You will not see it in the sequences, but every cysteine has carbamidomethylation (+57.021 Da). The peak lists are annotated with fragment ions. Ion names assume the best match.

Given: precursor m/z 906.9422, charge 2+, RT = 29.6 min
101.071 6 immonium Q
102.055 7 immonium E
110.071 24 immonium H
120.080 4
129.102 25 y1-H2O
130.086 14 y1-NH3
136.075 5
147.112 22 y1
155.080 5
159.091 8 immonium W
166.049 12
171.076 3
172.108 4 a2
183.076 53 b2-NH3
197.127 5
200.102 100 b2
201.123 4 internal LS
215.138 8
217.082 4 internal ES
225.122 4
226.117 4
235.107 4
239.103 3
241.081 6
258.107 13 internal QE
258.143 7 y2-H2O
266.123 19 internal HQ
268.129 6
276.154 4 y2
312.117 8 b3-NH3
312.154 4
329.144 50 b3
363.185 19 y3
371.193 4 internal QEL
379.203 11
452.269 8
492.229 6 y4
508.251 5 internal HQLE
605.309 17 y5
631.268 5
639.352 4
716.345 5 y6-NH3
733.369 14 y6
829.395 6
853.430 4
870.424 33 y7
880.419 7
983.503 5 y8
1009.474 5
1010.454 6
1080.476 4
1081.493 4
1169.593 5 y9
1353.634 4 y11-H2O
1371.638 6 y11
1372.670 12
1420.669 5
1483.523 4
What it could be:
#1 AQELSDWIHQLESEK (very strong)
Chemical formula: C79H121N21O28
Calculated monoisotopic mass: 1811.8690 Da
Mass error: +0.5 ppm
Share of listed intensity explained: 76%
Cleavages seen: 12 of 14
Species: Homo sapiens
Stretches of unproven order: A1-Q2, S5-D6

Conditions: Species of origin: Homo sapiens. Sample conditions: material: normal palmar fascia explant tissue; clinical group: normal (carpal tunnel surgery control). Digest: trypsin. The experiment used Q Exactive as its mass spectrometer.